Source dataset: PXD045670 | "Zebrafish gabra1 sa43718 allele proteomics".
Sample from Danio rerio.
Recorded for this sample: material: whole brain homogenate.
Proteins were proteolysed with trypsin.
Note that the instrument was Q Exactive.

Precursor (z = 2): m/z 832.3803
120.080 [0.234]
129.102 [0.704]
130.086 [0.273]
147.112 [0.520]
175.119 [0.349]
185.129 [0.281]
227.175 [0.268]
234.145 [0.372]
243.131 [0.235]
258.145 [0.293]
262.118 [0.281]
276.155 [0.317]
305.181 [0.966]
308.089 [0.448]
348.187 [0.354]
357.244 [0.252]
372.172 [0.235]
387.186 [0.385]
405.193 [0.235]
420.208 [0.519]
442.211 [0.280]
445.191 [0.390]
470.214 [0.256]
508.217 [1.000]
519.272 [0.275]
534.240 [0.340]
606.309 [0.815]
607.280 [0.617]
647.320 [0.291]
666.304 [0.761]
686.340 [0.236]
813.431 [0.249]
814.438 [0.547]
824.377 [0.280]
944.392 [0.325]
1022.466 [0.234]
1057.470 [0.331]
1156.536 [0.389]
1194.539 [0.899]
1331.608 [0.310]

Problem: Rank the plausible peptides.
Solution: FNAHGDSNTIVC[Carbamidomethyl]NSK
Confidence: confident, 99%
Runners-up: none

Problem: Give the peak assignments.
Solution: {"120.08": "F immonium", "129.10": "y1-H2O", "130.09": "y1-NH3", "147.11": "y1", "234.15": "y2", "262.12": "b2", "348.19": "y3", "470.21": "b4", "508.22": "y4", "607.28": "y5", "666.30": "y12²⁺", "944.39": "b9", "1057.47": "b10", "1156.54": "b11", "1194.54": "y11", "1331.61": "y12"}

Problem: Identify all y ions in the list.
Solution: y1, y2, y3, y4, y5, y11 and y12.

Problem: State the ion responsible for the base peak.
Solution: m/z 508.217 is assigned as y4, that is, the last 4 residues (CNSK), charge 1+.